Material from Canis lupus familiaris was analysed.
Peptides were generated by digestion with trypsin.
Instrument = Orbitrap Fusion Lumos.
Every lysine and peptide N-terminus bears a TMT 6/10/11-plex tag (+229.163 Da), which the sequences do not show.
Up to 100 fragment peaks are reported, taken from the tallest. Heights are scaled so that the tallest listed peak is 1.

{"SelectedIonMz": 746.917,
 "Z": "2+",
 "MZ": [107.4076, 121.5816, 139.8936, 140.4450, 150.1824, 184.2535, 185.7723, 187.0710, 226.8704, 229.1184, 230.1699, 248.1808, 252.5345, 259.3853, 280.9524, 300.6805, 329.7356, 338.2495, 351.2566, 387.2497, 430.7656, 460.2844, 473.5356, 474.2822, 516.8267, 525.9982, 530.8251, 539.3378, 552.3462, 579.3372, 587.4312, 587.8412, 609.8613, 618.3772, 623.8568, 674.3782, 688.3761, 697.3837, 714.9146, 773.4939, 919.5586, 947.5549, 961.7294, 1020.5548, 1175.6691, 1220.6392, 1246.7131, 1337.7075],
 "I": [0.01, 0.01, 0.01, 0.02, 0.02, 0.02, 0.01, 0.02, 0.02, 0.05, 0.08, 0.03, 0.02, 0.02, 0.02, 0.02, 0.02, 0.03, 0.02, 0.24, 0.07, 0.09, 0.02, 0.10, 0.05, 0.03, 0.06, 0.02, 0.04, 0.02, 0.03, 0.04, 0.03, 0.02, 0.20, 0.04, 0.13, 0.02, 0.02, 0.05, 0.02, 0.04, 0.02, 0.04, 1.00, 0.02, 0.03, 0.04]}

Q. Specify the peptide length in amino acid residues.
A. It has 10 residues.

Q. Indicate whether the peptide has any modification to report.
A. No reportable modification.

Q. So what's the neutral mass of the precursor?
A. Neutral mass = 2 × (m/z − 1.00728) = 1491.819 Da.

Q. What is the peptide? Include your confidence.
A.
* KADSSLDAEV	very strong

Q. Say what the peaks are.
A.
int. AD 187.0710
y2-H2O 229.1184
whole tag 230.1699
b5²⁺ 474.2822
b6²⁺ 530.8251
b7-H2O²⁺ 579.3372
b1 587.4312
b8²⁺ 623.8568
b9²⁺ 688.3761
b3 773.4939
a5 919.5586
b5 947.5549
b7 1175.6691
b8 1246.7131

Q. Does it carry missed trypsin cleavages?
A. Missed cleavage count: 1; located after K1.

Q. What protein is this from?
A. Ladinin 1 (A0A8C0QCZ5), residues 633 to 642 (shared; other genes: 7).

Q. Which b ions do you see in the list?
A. b1, b3, b5, b6, b7, b8 and b9.

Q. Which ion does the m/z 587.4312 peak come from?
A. The ion observed at m/z 587.4312 is b1. It represents the first residue (K), charge 1+.